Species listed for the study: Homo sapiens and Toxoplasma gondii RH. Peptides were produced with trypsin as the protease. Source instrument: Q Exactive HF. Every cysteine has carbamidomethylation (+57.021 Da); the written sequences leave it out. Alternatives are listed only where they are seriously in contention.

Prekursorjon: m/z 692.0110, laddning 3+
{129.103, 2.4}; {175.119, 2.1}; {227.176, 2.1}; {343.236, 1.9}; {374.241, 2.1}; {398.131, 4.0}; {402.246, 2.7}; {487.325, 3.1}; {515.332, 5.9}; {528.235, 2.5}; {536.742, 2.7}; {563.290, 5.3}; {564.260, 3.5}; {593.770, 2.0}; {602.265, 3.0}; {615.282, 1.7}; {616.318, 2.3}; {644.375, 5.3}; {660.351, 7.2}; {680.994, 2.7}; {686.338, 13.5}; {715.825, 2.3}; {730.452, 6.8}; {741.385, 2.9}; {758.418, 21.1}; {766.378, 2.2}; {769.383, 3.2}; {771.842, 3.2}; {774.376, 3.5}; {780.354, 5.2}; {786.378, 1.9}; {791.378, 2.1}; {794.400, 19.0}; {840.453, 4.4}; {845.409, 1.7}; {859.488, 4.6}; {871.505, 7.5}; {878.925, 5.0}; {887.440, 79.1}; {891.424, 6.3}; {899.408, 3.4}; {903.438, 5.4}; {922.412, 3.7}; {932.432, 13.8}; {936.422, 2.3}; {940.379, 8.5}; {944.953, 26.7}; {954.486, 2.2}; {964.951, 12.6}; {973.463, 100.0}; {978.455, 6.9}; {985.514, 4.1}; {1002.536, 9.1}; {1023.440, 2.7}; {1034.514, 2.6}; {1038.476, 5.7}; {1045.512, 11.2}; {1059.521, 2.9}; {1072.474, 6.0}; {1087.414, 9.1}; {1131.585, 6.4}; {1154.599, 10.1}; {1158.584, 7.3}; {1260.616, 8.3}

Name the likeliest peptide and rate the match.
KGDWGNREEMINELVQR
Estimated confidence: almost certain, 99%
Runners-up: -

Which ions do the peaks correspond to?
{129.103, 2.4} [?]; {175.119, 2.1} [y1]; {227.176, 2.1} [?]; {343.236, 1.9} [?]; {374.241, 2.1} [?]; {398.131, 4.0} [?]; {402.246, 2.7} [y3]; {487.325, 3.1} [?]; {515.332, 5.9} [y4]; {528.235, 2.5} [b9-NH3^2]; {536.742, 2.7} [b9^2]; {563.290, 5.3} [?]; {564.260, 3.5} [?]; {593.770, 2.0} [?]; {602.265, 3.0} [b10^2]; {615.282, 1.7} [?]; {616.318, 2.3} [?]; {644.375, 5.3} [y5]; {660.351, 7.2} [?]; {680.994, 2.7} [?]; {686.338, 13.5} [parent-NH3^3]; {715.825, 2.3} [b12^2]; {730.452, 6.8} [?]; {741.385, 2.9} [y6-NH3]; {758.418, 21.1} [y6]; {766.378, 2.2} [?]; {769.383, 3.2} [?]; {771.842, 3.2} [b13-NH3^2]; {774.376, 3.5} [?]; {780.354, 5.2} [b13^2]; {786.378, 1.9} [?]; {791.378, 2.1} [?]; {794.400, 19.0} [y13^2]; {840.453, 4.4} [?]; {845.409, 1.7} [?]; {859.488, 4.6} [?]; {871.505, 7.5} [y7]; {878.925, 5.0} [y14-NH3^2]; {887.440, 79.1} [y14^2]; {891.424, 6.3} [?]; {899.408, 3.4} [?]; {903.438, 5.4} [?]; {922.412, 3.7} [?]; {932.432, 13.8} [?]; {936.422, 2.3} [?]; {940.379, 8.5} [?]; {944.953, 26.7} [y15^2]; {954.486, 2.2} [?]; {964.951, 12.6} [y16-NH3^2]; {973.463, 100.0} [y16^2]; {978.455, 6.9} [?]; {985.514, 4.1} [y8-NH3]; {1002.536, 9.1} [y8]; {1023.440, 2.7} [?]; {1034.514, 2.6} [?]; {1038.476, 5.7} [?]; {1045.512, 11.2} [?]; {1059.521, 2.9} [?]; {1072.474, 6.0} [b9]; {1087.414, 9.1} [?]; {1131.585, 6.4} [y9]; {1154.599, 10.1} [?]; {1158.584, 7.3} [?]; {1260.616, 8.3} [y10]